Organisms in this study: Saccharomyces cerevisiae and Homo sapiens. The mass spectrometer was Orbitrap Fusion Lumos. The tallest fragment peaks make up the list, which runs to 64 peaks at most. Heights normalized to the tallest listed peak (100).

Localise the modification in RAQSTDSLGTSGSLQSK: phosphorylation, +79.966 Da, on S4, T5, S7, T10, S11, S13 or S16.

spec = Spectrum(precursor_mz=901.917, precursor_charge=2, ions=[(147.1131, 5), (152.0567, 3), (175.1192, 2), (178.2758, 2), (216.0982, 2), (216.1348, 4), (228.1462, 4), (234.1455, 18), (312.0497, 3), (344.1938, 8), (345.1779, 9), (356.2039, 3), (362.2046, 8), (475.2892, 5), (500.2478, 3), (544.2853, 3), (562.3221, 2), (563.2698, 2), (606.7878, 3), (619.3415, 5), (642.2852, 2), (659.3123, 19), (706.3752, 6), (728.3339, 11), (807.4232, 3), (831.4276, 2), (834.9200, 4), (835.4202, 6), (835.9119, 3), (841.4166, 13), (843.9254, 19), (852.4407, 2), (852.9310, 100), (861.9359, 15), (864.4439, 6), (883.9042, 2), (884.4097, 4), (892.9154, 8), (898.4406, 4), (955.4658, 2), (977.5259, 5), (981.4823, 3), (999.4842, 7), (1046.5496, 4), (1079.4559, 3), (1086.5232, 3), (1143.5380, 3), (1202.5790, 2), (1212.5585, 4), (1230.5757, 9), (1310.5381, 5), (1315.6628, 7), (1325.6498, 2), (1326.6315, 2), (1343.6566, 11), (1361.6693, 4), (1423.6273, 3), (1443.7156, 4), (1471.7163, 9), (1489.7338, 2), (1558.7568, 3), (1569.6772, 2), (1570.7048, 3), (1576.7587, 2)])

A modification at S7 accounts for b5 at 544.2853 and b6 at 659.3123, whereas one at T5 does not. The ions b5 at 544.2853 and b6 at 659.3123 fit S7 and not S4. The ion evidence from y8 at 807.4232, y9 at 864.4439 and y10 at 977.5259 matches a modified S7 and not a modification on T10. S7 bears the modification, and the peptide is RAQSTDS(+79.97)LGTSGSLQSK.

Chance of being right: 99%
Annotation:
- y1, 147.1131
- int QS, 216.0982
- y2-H2O, 216.1348
- b2, 228.1462
- y2, 234.1455
- y3-H2O, 344.1938
- y3-NH3, 345.1779
- b3, 356.2039
- y3, 362.2046
- y4, 475.2892
- b10-H3PO4++, 500.2478
- b5, 544.2853
- y5, 562.3221
- y6, 619.3415
- b6-NH3, 642.2852
- b6, 659.3123
- y7, 706.3752
- b7-H3PO4, 728.3339
- y8, 807.4232
- b8-H3PO4, 841.4166
- precursor-H3PO4++, 852.9310
- y9, 864.4439
- precursor-H2O++, 892.9154
- b9-H3PO4, 898.4406
- y10, 977.5259
- b10-H3PO4, 999.4842
- y11-H3PO4, 1046.5496
- b10-H2O, 1079.4559
- b11-H3PO4, 1086.5232
- b12-H3PO4, 1143.5380
- b13-H3PO4, 1230.5757
- b13-H2O, 1310.5381
- b14-H3PO4, 1343.6566
- b14-H2O, 1423.6273
- b15-H3PO4, 1471.7163
- b16-H3PO4, 1558.7568